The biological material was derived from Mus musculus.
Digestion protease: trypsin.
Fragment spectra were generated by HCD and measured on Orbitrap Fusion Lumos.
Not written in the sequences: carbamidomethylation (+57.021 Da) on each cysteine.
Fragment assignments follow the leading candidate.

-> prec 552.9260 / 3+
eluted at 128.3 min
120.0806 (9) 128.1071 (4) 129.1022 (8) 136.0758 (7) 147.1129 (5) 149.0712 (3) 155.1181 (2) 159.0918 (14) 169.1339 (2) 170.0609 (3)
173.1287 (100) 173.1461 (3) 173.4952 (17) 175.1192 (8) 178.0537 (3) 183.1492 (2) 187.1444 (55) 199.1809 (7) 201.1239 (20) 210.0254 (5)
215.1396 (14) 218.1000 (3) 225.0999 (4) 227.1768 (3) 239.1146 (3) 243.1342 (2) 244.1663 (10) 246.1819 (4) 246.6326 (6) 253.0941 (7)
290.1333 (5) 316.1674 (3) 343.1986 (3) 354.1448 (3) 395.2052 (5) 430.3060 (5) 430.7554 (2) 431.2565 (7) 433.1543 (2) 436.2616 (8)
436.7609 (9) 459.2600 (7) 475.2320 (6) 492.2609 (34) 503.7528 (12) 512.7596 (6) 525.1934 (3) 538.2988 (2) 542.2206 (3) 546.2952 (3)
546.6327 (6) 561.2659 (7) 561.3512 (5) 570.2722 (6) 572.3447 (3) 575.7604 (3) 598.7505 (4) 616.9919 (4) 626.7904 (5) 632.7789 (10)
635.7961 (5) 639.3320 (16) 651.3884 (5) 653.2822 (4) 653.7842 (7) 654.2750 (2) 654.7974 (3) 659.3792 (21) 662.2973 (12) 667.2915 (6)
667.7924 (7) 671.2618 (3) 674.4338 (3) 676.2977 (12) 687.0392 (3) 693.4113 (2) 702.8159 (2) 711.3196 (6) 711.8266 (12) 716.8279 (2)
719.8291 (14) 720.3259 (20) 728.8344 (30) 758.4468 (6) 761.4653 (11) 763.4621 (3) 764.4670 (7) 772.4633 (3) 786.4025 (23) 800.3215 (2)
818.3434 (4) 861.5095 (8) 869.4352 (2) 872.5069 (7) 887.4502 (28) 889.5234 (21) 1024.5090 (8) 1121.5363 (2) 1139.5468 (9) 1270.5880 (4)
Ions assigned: imm. F = 120.0806; imm. Y = 136.0758; imm. W = 159.0918; a2 = 173.1287; y1 = 175.1192; b2 = 201.1239; internal DH-CO = 225.0999; internal HT = 239.1146; y4 2+ = 246.6326; internal DH = 253.0941; internal DHT = 354.1448; y3 = 395.2052; y4-NH3 = 475.2320; y4 = 492.2609; y8-H2O 2+ = 503.7528; y8 2+ = 512.7596; y9-H2O 2+ = 561.2659; y9 2+ = 570.2722; y10-H2O 2+ = 626.7904; y10 2+ = 635.7961; y5 = 639.3320; y11-H2O 2+ = 719.8291; y11-NH3 2+ = 720.3259; y11 2+ = 728.8344; y6 = 786.4025; y7-H2O = 869.4352; y7 = 887.4502; y8 = 1024.5090; y9-H2O = 1121.5363; y9 = 1139.5468; y10 = 1270.5880
First choice: TVWMDHTFFPGYR (0.99)
Calculated mass: 1655.7555 Da | Mass error: +0.4 ppm | Share of listed intensity explained: 49% | Species: Mus musculus | Neutral mass: 1655.756 Da | Order taken from the database: T1-V2, G11-Y12